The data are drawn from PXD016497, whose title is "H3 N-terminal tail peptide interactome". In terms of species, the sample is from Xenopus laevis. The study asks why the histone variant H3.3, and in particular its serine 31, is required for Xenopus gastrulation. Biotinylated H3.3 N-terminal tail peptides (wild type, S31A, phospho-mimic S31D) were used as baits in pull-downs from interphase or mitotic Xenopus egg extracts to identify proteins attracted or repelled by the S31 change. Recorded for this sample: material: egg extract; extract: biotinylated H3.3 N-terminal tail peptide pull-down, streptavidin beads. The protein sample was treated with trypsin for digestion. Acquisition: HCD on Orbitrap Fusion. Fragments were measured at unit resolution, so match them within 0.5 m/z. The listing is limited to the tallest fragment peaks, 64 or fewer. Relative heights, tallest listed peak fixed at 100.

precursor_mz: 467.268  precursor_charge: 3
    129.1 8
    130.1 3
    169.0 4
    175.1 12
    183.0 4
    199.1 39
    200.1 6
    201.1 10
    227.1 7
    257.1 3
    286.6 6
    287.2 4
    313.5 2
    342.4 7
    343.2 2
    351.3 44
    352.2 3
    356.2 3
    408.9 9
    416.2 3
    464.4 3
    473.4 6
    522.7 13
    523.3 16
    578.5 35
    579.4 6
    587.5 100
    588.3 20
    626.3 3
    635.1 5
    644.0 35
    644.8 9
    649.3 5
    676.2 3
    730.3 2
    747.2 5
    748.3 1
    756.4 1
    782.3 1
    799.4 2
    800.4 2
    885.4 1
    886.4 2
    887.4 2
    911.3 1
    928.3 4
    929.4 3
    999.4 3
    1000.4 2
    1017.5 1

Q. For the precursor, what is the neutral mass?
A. 1398.782 Da, obtained as 3 × (m/z − 1.00728).

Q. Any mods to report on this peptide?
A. No modifications to list.

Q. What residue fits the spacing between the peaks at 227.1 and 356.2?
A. Gap of 129.1 observed, consistent with residue mass 129.0 for glutamate (E).

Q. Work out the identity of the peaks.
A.
| m/z | ion |
|---|---|
| 175.1 | y1 |
| 416.2 | y3 |
| 351.3 | y5++ |
| 408.9 | y6++ |
| 473.4 | y7++ |
| 523.3 | y8++ |
| 587.5 | y9++ |
| 644.0 | y10++ |
| 227.1 | b2 |
| 356.2 | b3 |
| 578.5 | y9-H2O++ |
| 199.1 | a2 |

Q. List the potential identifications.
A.
#1 LIEVEDERKLR, very strong, 99%

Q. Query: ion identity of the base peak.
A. What appears at m/z 587.5 is y9++, namely the last 9 residues (EVEDERKLR), charge 2+.

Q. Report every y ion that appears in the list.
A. y1, y3, y5, y6, y7, y8, y9 and y10.